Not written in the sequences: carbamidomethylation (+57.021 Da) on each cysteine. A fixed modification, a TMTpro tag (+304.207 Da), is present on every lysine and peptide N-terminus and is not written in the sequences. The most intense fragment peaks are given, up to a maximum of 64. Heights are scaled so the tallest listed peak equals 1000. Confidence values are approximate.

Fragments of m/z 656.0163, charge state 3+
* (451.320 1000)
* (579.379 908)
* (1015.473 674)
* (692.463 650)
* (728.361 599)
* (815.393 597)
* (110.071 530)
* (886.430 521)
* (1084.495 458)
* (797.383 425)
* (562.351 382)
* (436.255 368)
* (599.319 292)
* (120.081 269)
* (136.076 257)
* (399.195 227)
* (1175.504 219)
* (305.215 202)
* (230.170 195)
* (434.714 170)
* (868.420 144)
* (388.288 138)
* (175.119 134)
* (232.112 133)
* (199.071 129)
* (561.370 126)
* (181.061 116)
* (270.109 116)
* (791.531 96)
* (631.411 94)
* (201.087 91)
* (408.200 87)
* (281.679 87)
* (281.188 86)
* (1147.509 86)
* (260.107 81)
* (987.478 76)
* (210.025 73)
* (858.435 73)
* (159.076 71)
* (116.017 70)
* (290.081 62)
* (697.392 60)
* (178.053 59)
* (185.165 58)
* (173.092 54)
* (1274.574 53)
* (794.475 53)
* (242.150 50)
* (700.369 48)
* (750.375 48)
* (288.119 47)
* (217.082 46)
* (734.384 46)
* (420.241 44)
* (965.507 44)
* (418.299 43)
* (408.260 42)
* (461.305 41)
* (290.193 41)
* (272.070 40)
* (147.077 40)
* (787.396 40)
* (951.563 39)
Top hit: MYESAECVIQK
ID confidence: confident
Runners-up: none
Modified residues: only the fixed ones | Calculated mass: 1965.0197 Da | Bonds covered: 10 of 10 | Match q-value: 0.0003 | Protein: GTPase IMAP family member 4 (Gimap4, Q99JY3) | Residues whose order the peaks leave open: none
Peak identities: 451.320 -> y1; 579.379 -> y2; 290.193 -> y2^2+; 692.463 -> y3; 791.531 -> y4; 951.563 -> y5; 436.255 -> b1; 599.319 -> b2; 728.361 -> b3; 815.393 -> b4; 886.430 -> b5; 1015.473 -> b6; 1175.504 -> b7; 1274.574 -> b8; 561.370 -> y2-18; 562.351 -> y2-17; 281.679 -> y2-17^2+; 797.383 -> b4-18; 868.420 -> b5-18; 408.260 -> a1; 700.369 -> a3; 787.396 -> a4; 858.435 -> a5; 987.478 -> a6; 1147.509 -> a7; 159.076 -> internal SA; 173.092 -> internal AE-28; 199.071 -> internal ES-18; 201.087 -> internal AE; 217.082 -> internal ES; 232.112 -> internal CV-28; 242.150 -> internal IQ; 260.107 -> internal CV; 270.109 -> internal ESA-18; 272.070 -> internal EC-18; 288.119 -> internal ESA; 290.081 -> internal EC; 136.076 -> imm(Y); 305.215 -> whole tag

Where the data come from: Species listed for the study: Acyrthosiphon pisum and Mus musculus. Digestion: trypsin. Ions fragmented via HCD.